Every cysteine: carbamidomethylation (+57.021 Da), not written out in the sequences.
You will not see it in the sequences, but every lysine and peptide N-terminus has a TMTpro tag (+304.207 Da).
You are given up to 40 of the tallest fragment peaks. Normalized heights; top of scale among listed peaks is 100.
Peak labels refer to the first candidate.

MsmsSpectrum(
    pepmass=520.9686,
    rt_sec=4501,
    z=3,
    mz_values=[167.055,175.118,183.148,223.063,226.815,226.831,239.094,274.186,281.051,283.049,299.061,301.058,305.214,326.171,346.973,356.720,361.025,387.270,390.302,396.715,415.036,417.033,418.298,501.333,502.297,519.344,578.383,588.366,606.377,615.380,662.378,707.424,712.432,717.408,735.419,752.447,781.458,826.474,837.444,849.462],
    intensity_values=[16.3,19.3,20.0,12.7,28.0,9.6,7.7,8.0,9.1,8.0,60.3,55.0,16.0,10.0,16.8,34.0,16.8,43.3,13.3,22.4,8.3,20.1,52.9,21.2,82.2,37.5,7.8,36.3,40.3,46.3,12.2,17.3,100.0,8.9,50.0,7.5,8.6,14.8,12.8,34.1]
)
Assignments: y1 +R = 175.118, y2 +V = 274.186, y3 +L = 387.270, y4 +D = 502.297, y5 +I = 615.380, y6 +P = 712.432, y6++ = 356.720, y7 +N = 826.474, b1 +L = 418.298, b2 +T = 519.344, b3 +S = 606.377, b4 +E = 735.419, b5 +N = 849.462, b2-H2O = 501.333, b3-H2O = 588.366, b4-H2O = 717.408, a1 = 390.302, a3 = 578.383, a4 = 707.424, internal PID = 326.171, whole tag = 305.214
Putative IDs: {"LTSENPIDLVR": "high"}
Modified residues: only the fixed ones
Error: -0.3 ppm
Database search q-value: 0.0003
Order taken from the database: none

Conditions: Enzyme used for proteolysis: trypsin. Acquisition was done on Orbitrap Fusion Lumos.